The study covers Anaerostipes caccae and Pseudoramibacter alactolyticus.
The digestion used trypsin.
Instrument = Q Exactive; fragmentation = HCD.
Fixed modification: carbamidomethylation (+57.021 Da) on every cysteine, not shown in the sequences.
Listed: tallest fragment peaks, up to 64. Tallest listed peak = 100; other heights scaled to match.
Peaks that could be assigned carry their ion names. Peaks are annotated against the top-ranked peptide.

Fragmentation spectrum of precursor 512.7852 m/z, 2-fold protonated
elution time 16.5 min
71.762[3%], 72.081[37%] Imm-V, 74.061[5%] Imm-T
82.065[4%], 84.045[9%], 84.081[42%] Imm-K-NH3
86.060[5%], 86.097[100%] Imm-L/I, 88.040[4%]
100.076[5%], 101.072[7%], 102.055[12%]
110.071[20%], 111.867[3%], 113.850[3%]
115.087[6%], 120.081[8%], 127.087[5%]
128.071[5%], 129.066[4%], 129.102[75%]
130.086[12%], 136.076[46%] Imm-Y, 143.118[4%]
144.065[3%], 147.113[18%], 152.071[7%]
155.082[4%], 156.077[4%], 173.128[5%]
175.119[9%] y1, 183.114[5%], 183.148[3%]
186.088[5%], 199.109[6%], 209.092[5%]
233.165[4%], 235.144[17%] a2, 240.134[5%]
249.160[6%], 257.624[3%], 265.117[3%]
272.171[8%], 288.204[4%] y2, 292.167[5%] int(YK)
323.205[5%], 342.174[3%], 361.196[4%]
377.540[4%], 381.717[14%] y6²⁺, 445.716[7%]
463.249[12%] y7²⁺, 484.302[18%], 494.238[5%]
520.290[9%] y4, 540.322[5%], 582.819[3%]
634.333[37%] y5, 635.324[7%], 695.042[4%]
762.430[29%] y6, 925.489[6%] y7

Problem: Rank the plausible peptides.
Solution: VYKNTMIR, confident

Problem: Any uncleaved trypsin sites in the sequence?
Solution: 1, on the C-terminal side of K3.

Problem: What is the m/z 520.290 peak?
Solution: m/z 520.290 is due to y4, that is, the last 4 residues (TMIR), charge 1+.